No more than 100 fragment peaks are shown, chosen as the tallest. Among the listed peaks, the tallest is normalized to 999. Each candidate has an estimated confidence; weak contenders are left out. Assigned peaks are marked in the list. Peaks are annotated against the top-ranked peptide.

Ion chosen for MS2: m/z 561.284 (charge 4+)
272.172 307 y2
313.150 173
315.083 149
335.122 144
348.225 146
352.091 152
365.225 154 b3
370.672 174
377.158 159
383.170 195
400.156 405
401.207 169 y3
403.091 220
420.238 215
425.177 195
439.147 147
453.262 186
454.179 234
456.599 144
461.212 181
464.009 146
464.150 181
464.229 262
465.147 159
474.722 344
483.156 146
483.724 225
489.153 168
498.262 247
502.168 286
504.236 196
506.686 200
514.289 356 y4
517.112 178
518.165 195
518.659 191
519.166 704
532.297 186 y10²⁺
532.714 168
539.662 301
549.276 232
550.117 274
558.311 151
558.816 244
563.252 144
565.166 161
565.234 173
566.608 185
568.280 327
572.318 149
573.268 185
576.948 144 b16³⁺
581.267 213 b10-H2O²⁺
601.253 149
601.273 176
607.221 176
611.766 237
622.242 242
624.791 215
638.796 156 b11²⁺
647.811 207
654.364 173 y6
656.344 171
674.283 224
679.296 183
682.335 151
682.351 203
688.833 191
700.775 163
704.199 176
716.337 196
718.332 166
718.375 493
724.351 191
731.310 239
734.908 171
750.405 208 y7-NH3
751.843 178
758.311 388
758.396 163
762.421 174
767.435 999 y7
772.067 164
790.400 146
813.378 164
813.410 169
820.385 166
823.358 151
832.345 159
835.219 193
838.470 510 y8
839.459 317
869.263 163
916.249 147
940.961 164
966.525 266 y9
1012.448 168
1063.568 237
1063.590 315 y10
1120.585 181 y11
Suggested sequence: KVHFDTQEHGPQAIT(-h2o)GLEPR (outside chance, 35%)

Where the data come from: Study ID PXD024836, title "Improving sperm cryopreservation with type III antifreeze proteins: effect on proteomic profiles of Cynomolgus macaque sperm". Conditions of this sample: organism: Macaca fascicularis; material: sperm. Cleavage enzyme: trypsin. MS/MS acquired on timsTOF Pro.